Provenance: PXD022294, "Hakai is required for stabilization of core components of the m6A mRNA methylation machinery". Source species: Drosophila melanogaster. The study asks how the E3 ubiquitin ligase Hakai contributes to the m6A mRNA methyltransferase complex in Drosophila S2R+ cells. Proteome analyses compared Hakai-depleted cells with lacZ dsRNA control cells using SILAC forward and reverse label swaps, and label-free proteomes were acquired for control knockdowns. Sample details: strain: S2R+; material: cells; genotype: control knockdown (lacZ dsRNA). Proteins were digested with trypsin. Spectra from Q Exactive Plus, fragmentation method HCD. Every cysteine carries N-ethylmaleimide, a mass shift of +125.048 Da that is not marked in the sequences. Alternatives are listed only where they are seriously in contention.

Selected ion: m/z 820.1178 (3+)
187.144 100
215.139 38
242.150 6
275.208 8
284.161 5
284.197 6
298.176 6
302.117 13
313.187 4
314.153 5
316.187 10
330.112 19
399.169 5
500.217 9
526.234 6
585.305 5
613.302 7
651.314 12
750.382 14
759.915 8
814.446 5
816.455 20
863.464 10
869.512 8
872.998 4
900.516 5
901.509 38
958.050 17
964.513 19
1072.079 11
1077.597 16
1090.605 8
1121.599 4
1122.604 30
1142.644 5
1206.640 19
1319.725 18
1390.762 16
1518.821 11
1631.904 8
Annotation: 275.208 (y2); 651.314 (y5); 750.382 (y6); 863.464 (y7); 964.513 (y8); 1077.597 (y9); 1206.640 (y10); 1319.725 (y11); 1390.762 (y12); 1518.821 (y13); 759.915 (y13^2+); 1631.904 (y14); 816.455 (y14^2+); 872.998 (y15^2+); 901.509 (y16^2+); 958.050 (y17^2+); 1072.079 (y18^2+); 1122.604 (y19^2+); 215.139 (b2); 316.187 (b3); 900.516 (y8-64); 1142.644 (y10-64); 869.512 (y16-64^2+); 1090.605 (y19-64^2+); 298.176 (b3-18); 526.234 (b4-18); 1121.599 (b10-18); 187.144 (a2); 814.446 (parent-17^3+); 242.150 (int LQ); 284.197 (int LGI); 302.117 (int TC-28); 313.187 (int LQA); 330.112 (int TC); 399.169 (int CLG); 500.217 (int TCLG)
Top hit: TLTCLGILQALELTLVM(ox)NDKK
P(correct): 99%
Lower-ranked matches: none found
Monoisotopic mass: 2457.3223 Da; Precursor error: +3.8 ppm; Intensity explained: 96%; Bond coverage: 16 of 20; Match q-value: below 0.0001; Protein: Serine/threonine-protein phosphatase 4 regulatory subunit 3 (flfl, Q9VFS5); Protein positions: 360-380